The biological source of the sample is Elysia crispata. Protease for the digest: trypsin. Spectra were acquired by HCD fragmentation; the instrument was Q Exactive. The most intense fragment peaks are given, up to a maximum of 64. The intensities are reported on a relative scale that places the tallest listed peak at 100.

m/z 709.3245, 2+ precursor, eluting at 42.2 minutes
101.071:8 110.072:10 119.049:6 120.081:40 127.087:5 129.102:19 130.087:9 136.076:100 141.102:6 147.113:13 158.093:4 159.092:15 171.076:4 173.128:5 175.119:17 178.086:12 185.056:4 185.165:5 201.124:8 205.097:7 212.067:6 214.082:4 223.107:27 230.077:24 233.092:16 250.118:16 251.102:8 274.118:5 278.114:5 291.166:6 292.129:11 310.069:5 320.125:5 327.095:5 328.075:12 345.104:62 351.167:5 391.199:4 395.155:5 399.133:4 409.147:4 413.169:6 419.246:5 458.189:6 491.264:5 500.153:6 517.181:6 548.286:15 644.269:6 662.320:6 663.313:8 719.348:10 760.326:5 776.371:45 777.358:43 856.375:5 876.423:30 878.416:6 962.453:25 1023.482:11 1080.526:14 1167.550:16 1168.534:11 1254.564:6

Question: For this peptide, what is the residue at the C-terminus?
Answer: Arginine, i.e. R.

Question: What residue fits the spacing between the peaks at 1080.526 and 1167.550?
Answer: Peak-to-peak difference 87.024; matches serine (S), residue mass 87.032.

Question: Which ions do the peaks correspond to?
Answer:
  175.119 y1
  419.246 y3
  548.286 y4
  663.313 y5
  777.358 y6
  876.423 y7
  1023.482 y8
  1080.526 y9
  1167.550 y10
  1254.564 y11
  251.102 b2
  395.155 b4
  158.093 y1-NH3
  760.326 y6-NH3
  233.092 b2-H2O
  320.125 b3-H2O
  223.107 a2
  205.097 internal-GF
  230.077 internal-ND
  274.118 internal-SGF-H2O
  292.129 internal-SGF
  391.199 internal-SGFV
  458.189 internal-VNDE
  120.081 immonium F
  136.076 immonium Y

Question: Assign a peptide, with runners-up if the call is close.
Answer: YSSGFVNDEMIR - confident, 99%

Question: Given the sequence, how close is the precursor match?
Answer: The calculated m/z equals 709.3245; accordingly, the error equals +0.1 ppm.

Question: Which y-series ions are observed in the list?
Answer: y1, y3, y4, y5, y6, y7, y8, y9, y10 and y11.

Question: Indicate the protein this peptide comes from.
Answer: NADH-cytochrome b5 reductase (RRG08_028778, A0AAE0Z0G3), residues 278 to 289.